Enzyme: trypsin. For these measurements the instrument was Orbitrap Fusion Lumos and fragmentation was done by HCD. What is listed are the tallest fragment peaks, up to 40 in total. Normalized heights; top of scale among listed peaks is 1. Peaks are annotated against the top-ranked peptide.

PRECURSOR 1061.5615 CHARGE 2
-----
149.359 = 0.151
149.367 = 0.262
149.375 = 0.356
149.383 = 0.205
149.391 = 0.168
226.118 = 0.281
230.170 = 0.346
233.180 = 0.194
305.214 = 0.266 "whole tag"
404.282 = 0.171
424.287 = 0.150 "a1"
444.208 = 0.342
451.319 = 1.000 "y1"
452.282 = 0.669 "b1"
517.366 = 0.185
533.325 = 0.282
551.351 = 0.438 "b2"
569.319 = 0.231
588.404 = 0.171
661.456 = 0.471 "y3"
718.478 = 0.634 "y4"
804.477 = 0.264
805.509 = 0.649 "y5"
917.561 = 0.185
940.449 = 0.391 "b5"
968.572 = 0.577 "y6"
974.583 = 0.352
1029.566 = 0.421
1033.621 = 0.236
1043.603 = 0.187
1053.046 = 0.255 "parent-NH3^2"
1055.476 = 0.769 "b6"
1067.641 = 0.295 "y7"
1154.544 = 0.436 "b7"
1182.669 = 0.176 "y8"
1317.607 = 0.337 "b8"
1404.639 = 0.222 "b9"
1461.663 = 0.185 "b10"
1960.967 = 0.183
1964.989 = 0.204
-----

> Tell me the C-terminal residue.
Lysine [K].

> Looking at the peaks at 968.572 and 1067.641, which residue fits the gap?
That is a gap of 99.069, so it matches valine (V) (residue mass 99.068).

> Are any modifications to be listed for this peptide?
Yes, the following: a TMTpro tag on the N-terminus, carbamidomethylation on C3 and a TMTpro tag on K13.

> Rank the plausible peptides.
1) [TMTpro]-FVC[Carbamidomethyl]NDDVYSGPLK[TMTpro] (99%)